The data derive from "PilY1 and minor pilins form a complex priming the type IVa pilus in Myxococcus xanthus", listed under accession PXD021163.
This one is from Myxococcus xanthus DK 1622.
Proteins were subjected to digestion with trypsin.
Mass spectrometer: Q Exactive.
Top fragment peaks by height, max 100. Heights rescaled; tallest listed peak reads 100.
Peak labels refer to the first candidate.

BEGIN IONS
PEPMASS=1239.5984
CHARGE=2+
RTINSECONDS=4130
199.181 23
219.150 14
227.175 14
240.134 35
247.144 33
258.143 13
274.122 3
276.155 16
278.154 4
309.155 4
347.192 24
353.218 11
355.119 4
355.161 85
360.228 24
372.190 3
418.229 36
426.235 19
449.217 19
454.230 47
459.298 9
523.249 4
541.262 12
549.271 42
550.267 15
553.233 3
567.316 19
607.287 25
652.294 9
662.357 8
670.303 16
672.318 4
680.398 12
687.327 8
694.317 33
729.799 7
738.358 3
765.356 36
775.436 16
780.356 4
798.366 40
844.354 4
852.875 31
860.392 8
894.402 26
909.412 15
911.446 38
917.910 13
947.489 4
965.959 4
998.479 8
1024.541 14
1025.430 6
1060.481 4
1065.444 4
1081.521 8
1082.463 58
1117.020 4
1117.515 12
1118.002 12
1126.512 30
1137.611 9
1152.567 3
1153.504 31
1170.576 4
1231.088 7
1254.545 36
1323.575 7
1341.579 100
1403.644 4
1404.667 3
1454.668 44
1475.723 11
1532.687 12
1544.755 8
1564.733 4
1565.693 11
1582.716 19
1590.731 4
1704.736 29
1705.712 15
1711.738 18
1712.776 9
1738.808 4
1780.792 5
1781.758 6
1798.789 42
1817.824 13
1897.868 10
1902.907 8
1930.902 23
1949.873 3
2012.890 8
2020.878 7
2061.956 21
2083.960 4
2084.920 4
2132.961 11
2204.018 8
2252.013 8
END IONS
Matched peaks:
y2	278.154
y4	449.217
y5	550.267
y6	607.287
y7	694.317
y8	765.356
y9	894.402
y10	1025.430
y11	1082.463
y12	1153.504
y13	1254.545
y14	1341.579
y15	1454.668
y16	1582.716
y17	1711.738
y18	1798.789
y19	1897.868
y20	2012.890
y21	2083.960
y23	2252.013
y23^2	1126.512
b2	227.175
b7	680.398
b10	1024.541
b11	1137.611
y11-NH3	1065.444
y14-H2O	1323.575
y16-H2O	1564.733
y16-NH3	1565.693
y18-H2O	1780.792
y18-NH3	1781.758
y23-H2O^2	1117.515
y23-NH3^2	1118.002
a2	199.181
prec-NH3^2	1231.088
internal-PAA	240.134
internal-IPAA	353.218
internal-PAAD	355.161
internal-PAADV	454.230
internal-PAADVS	541.262
Best match: IIPAADVSEQISTAGMEASGTGNMK, probability 99%
Modified residues: none
Formula: C102H172N28O39S2
Theoretical neutral mass: 2477.1778 Da
Mass error: +1.8 ppm
Share of listed intensity explained: 55%
Backbone bonds with an ion: 20 of 24
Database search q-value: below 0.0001
Species: Myxococcus xanthus
Precursor neutral mass: 2477.182 Da